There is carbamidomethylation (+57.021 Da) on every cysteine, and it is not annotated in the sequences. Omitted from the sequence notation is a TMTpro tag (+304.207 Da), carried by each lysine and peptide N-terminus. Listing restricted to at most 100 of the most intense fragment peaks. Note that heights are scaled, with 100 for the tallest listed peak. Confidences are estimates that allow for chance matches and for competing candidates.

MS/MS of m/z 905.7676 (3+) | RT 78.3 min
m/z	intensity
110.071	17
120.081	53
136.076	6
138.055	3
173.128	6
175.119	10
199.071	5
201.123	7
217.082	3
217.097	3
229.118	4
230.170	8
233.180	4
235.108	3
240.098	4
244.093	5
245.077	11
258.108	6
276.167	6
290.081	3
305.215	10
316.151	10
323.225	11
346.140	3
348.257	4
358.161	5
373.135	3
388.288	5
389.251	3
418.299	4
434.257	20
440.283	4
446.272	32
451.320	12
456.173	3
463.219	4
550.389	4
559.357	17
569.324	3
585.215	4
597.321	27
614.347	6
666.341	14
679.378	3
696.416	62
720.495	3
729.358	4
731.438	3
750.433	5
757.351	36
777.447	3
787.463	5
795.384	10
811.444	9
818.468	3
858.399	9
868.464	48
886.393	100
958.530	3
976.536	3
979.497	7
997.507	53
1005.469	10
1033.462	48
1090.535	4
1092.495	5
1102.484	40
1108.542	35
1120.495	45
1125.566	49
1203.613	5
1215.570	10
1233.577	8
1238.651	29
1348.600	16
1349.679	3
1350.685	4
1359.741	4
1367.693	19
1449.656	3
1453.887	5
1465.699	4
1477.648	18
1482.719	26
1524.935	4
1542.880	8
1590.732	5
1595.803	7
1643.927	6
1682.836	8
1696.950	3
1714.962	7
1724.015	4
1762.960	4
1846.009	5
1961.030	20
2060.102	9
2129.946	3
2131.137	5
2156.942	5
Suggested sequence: EYCEFSLDELQEGDHIGLTR, 99%
Matched intensity: 81%; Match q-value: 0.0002; Organism: Rattus norvegicus; Measured neutral mass: 2714.281 Da; Order taken from the database: none
Assignments: 175.119 is y1, 276.167 is y2, 389.251 is y3, 446.272 is y4, 559.357 is y5, 696.416 is y6, 811.444 is y7, 868.464 is y8, 997.507 is y9, 1125.566 is y10, 1238.651 is y11, 1367.693 is y12, 1482.719 is y13, 1595.803 is y14, 1682.836 is y15, 434.257 is b1, 597.321 is b2, 757.351 is b3, 886.393 is b4, 1033.462 is b5, 1120.495 is b6, 1233.577 is b7, 1348.600 is b8, 1477.648 is b9, 1590.732 is b10, 2156.942 is b15, 979.497 is y9-18, 1108.542 is y10-17, 1349.679 is y12-18, 1465.699 is y13-17, 1102.484 is b6-18, 1215.570 is b7-18, 569.324 is a2, 729.358 is a3, 858.399 is a4, 1005.469 is a5, 1092.495 is a6, 1449.656 is a9, 173.128 is internal SL-28, 201.123 is internal SL, 217.082 is internal DE-28, 217.097 is internal FS-18, 229.118 is internal LD, 235.108 is internal FS, 240.098 is internal QE-18, 245.077 is internal DE, 258.108 is internal QE, 290.081 is internal CE, 316.151 is internal SLD, 358.161 is internal LDE, 463.219 is internal FSLD, 110.071 is Imm-H, 120.081 is Imm-F, 136.076 is Imm-Y, 305.215 is cleaved tag, 1350.685 is y12-18 isotope

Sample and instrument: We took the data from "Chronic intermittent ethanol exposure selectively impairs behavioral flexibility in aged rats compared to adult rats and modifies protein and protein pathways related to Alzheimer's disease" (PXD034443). Material from Rattus norvegicus was analysed. Experimental condition: material: hippocampus; time: aged (70 weeks old at start); tmt mix: ethanol gavage and water gavage rats; fraction: 11. The enzyme used for digestion was trypsin. Spectrometer: Q Exactive HF.